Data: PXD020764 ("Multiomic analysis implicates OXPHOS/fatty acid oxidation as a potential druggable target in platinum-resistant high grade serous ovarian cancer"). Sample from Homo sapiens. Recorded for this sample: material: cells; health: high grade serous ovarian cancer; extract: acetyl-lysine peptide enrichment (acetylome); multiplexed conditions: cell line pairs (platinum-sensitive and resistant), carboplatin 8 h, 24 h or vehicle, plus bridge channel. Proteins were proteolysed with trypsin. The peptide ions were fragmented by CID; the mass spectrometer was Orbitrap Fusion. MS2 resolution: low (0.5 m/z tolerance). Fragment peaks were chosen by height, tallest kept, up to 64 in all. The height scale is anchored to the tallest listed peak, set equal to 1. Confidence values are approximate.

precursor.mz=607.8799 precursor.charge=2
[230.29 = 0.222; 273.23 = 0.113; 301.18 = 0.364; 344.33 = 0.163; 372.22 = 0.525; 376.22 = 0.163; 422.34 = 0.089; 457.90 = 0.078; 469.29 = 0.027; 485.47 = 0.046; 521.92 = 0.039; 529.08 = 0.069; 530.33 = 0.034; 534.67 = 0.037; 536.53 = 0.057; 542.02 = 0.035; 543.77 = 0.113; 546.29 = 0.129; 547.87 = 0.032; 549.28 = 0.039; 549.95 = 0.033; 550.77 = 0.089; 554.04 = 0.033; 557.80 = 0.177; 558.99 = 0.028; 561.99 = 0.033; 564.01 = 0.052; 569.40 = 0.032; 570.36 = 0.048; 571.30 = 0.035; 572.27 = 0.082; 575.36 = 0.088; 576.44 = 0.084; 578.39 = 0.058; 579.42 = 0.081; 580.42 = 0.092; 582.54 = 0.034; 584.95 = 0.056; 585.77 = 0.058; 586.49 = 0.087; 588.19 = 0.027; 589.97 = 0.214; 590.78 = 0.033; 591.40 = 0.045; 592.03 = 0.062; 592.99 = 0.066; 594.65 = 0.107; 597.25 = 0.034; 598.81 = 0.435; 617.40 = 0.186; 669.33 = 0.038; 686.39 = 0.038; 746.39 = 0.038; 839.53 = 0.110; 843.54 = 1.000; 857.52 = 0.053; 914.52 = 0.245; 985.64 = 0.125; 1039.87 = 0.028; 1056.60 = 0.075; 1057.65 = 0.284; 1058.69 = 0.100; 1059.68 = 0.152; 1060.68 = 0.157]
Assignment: [TMT6plex]-AAPEAK[Acetyl]K[TMT6plex]
Match confidence: 99%
Runners-up: -
Mods: a TMT 6/10/11-plex tag on the N-terminus, acetylation on K6 and a TMT 6/10/11-plex tag on K7 | Formula: C49[13C]8H97N11[15N]2O15 | Matched intensity: 51% | Bonds covered: 6 of 6 | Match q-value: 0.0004 | Protein: Nucleolin (NCL, P19338) | Location: 289-295 | Organism: Homo sapiens | Stretches of unproven order: none
Fragment ions:
| m/z | ion |
|---|---|
| 273.23 | a1 |
| 301.18 | b1 |
| 344.33 | a2 |
| 372.22 | b2 |
| 376.22 | y1 |
| 422.34 | y5(2+) |
| 457.90 | y6(2+) |
| 469.29 | b3 |
| 546.29 | y2 |
| 570.36 | a4 |
| 598.81 | prec-H2O(2+) |
| 617.40 | y3 |
| 669.33 | b5 |
| 746.39 | y4 |
| 839.53 | b6 |
| 843.54 | y5 |
| 914.52 | y6 |